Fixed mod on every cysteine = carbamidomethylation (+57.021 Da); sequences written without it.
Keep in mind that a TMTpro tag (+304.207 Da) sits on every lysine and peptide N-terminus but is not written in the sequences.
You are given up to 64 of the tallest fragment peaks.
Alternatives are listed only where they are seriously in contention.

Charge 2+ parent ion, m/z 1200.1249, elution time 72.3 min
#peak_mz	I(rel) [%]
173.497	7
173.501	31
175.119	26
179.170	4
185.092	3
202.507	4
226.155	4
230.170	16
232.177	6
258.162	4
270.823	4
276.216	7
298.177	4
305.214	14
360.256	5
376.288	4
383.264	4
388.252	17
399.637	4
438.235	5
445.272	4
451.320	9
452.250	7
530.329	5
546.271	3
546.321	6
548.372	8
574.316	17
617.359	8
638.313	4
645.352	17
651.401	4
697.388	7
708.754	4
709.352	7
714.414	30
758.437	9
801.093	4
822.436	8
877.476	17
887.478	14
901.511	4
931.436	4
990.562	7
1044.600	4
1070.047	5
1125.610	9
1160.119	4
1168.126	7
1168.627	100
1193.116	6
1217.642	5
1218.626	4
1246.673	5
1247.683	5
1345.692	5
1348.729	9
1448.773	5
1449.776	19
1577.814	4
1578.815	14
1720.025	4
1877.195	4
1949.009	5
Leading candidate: M(ox)GEAIETTQQLYPSLLER
Match probability: 0.99
Modified residues: oxidation on M1 | Molecular formula: C98[13C]7H172N24[15N]2O35S | Monoisotopic mass: 2398.2375 Da | Precursor mass error: -0.9 ppm | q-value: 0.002 | From protein: RAN binding protein 9 (Ranbp9, A0A8I5Y176) | Residues: 400-417 | Taxon: Rattus norvegicus | Observed mass: 2398.235 Da
Ions assigned: 175.119 y1, 298.177 int. PSL, 305.214 intact tag, 445.272 b2-CH4SO, 452.250 b1, 530.329 y4, 574.316 b3-CH4SO, 617.359 y5, 638.313 b3, 645.352 b4-CH4SO, 697.388 y6-NH3, 709.352 b4, 714.414 y6, 758.437 b5-CH4SO, 822.436 b5, 877.476 y7, 887.478 b6-CH4SO, 990.562 y8, 1168.126 prec-CH4SO^2, 1246.673 y10, 1247.683 y10 M+1, 1345.692 b10-CH4SO, 1448.773 y12, 1577.814 y13

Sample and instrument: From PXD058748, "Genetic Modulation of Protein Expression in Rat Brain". Organism of origin: Rattus norvegicus. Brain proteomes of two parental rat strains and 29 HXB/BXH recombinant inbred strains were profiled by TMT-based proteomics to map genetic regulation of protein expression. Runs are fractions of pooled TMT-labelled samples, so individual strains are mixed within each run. Conditions of this sample: material: whole brain. Peptides were produced with trypsin as the protease. Which instrument and fragmentation? Orbitrap Fusion and HCD.